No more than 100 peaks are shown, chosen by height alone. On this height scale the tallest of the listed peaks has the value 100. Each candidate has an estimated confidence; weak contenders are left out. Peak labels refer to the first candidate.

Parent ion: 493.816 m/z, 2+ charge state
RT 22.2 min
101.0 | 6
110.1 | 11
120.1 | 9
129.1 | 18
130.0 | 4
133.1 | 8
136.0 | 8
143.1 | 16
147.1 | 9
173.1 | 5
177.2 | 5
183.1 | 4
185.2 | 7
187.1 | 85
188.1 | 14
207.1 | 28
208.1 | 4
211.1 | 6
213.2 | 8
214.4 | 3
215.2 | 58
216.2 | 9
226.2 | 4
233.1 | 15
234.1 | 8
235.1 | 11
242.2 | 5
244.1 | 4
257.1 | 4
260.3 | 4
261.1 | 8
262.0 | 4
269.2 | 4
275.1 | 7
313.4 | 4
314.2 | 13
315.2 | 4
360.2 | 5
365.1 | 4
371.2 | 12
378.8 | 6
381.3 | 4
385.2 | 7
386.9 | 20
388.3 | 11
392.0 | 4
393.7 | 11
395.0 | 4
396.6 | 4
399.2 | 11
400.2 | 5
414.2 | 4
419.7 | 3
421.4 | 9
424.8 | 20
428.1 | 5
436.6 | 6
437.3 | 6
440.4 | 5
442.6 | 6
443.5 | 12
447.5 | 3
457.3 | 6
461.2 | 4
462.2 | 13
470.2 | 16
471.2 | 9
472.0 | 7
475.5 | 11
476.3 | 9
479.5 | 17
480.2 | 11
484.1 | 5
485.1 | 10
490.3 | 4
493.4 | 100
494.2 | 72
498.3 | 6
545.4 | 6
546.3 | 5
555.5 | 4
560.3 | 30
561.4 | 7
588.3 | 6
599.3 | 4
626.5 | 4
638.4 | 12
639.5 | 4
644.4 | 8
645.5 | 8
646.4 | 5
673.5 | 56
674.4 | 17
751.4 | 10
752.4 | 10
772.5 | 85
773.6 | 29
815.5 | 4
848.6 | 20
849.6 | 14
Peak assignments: {"147.1": "y_1 +K", "275.1": "y_2 +K", "388.3": "y_3 +L", "560.3": "y_5 +GD", "673.5": "y_6 +L", "772.5": "y_7 +V", "386.9": "y_7^2+", "443.5": "y_8^2+ +L", "215.2": "b_2 +TL", "314.2": "b_3 +V", "599.3": "b_6 +LGD", "129.1": "y_1-H2O", "187.1": "a_2", "485.1": "prec-H2O^2+", "561.4": "y_5 13C", "674.4": "y_6 13C", "773.6": "y_7 13C"}
Leading candidate: TLVLGDLKK [99%]
PTMs: none
Chemical formula: C45H83N11O13
Monoisotopic mass: 985.6172 Da
Share of listed intensity explained: 38%
Bond coverage: 7 of 8
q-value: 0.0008
Organism: Ruminiclostridium cellulolyticum
Residues whose order the peaks leave open: G5-D6

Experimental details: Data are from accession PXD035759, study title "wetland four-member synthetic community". Sample details: organism: Ruminiclostridium cellulolyticum + Desulfovibrio vulgaris + Methanospirillum hungatei + Methanosaeta concilii; strain: H10 + Hildenborough + JF-1 + GP6; material: cells (quad-culture cell pellet); medium: modified VM medium with 10 g/L cellulose. The proteins underwent trypsin digestion. Instrument: LTQ Orbitrap Elite (fragmentation by HCD). Fragment tolerance: 0.5 m/z.